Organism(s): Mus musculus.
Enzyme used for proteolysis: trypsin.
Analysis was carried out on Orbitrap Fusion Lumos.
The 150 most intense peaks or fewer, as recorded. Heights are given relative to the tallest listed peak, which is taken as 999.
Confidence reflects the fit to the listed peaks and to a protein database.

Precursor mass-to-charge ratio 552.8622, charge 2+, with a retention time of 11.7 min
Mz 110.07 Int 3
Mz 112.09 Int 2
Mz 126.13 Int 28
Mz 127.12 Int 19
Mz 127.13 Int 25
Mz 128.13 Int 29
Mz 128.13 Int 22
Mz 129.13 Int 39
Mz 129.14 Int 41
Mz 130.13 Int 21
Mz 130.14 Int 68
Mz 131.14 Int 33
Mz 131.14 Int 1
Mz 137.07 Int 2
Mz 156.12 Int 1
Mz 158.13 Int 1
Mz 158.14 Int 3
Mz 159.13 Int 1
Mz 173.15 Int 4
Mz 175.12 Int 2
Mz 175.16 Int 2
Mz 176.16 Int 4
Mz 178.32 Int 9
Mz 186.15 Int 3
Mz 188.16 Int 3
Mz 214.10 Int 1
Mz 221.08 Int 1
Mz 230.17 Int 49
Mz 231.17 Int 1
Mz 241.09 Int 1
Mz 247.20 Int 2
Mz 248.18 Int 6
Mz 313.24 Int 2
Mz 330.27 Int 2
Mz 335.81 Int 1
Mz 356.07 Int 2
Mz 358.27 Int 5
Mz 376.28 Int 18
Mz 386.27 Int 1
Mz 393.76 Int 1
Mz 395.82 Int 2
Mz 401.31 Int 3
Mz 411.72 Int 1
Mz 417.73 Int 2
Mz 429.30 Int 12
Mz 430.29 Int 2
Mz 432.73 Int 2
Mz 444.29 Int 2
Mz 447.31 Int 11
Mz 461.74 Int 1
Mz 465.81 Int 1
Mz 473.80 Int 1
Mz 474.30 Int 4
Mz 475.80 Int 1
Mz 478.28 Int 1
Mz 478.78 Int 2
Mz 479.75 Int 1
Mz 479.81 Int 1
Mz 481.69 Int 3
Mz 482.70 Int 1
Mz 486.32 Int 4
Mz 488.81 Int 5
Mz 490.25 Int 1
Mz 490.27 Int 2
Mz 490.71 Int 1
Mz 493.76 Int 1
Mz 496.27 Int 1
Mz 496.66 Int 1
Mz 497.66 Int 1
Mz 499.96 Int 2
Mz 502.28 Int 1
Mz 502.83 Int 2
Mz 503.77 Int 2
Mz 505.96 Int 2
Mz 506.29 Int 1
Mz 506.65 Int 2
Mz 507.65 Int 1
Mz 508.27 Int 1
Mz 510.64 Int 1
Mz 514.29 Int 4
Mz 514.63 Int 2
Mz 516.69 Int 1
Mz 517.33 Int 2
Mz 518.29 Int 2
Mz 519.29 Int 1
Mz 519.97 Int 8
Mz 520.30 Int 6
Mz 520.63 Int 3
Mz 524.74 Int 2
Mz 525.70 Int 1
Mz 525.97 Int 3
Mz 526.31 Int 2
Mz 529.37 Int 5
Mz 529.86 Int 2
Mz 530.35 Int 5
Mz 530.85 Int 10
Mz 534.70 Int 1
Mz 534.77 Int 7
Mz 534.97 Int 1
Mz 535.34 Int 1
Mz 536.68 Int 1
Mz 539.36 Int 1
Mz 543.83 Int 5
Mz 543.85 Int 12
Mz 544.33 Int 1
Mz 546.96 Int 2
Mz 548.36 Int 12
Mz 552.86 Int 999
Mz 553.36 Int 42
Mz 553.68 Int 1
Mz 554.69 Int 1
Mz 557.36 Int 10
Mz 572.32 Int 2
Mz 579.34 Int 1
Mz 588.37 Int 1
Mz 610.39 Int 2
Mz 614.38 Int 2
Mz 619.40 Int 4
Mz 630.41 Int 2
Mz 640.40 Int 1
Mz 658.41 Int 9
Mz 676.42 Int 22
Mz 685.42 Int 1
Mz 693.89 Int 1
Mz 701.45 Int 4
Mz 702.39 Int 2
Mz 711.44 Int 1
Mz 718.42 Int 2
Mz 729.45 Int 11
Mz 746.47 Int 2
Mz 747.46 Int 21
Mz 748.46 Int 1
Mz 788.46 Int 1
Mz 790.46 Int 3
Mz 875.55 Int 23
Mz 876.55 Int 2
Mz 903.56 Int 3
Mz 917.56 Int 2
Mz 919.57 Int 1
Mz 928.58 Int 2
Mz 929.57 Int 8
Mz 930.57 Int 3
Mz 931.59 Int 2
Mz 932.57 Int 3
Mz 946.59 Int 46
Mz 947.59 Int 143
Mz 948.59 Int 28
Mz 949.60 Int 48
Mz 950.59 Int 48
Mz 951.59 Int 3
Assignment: (+229.16)-KAGATAK(+229.16)
Confidence: 55%
Competing matches: K(+229.16)AGATAK(+229.16), 35%
These differ only in where the modification sits.
Peaks accounted for for the first candidate: 126.13 tag reporter, 127.12 tag reporter, 127.13 tag reporter, 128.13 tag reporter, 128.13 tag reporter, 129.13 tag reporter, 129.14 tag reporter, 130.13 tag reporter, 130.14 tag reporter, 131.14 tag reporter, 131.14 tag reporter, 230.17 tag ion, 231.17 tag ion M+1, 330.27 a1+, 358.27 b1+, 376.28 y1+, 401.31 a2+, 429.30 b2+, 447.31 y2+, 486.32 b3+, 529.37 a4+, 530.35 y3-H2O+, 543.85 prec-H2O++, 548.36 y3+, 552.86 prec++, 553.36 prec++ M+1, 557.36 b4+, 619.40 y4+, 630.41 a5+, 640.40 b5-H2O+, 658.41 b5+, 676.42 y5+, 701.45 a6+, 711.44 b6-H2O+, 729.45 b6+, 747.46 y6+, 748.46 y6+ M+1